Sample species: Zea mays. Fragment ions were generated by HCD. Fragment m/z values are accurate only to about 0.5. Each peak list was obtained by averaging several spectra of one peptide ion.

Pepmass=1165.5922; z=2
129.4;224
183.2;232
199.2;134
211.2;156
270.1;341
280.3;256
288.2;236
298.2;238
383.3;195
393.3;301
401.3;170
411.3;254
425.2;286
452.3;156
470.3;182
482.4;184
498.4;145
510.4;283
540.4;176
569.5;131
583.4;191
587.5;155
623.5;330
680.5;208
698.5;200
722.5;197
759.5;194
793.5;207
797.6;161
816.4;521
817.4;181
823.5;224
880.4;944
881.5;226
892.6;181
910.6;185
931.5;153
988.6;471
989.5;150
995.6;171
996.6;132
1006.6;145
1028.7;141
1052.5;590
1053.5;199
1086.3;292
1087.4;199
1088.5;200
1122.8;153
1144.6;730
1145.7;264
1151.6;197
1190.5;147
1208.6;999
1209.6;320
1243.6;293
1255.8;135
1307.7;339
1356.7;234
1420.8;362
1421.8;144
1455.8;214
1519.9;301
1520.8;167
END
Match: ASELPLSIVLVGVGDGPWDMM(+15.99)K (50%); alternatively ASELPLSIVLVGVGDGPWDM(+15.99)MK (45%)
The site of the modification is ambiguous.
Peak labels, taking the likeliest candidate: 270.1 (b3-H2O), 288.2 (b3), 383.3 (b4-H2O), 401.3 (b4), 425.2 (y3), 470.3 (a5), 498.4 (b5), 540.4 (y4), 583.4 (a6), 680.5 (b7-H2O), 698.5 (b7), 793.5 (b8-H2O), 823.5 (y6), 880.4 (y7), 881.5 (y7 iso1), 892.6 (b9-H2O), 910.6 (b9), 995.6 (y8 or a10), 1052.5 (y9), 1053.5 (y9 iso1), 1122.8 (b11), 1151.6 (y10), 1208.6 (y11), 1209.6 (y11 iso1), 1307.7 (y12), 1420.8 (y13), 1421.8 (y13 iso1), 1519.9 (y14), 1520.8 (y14 iso1)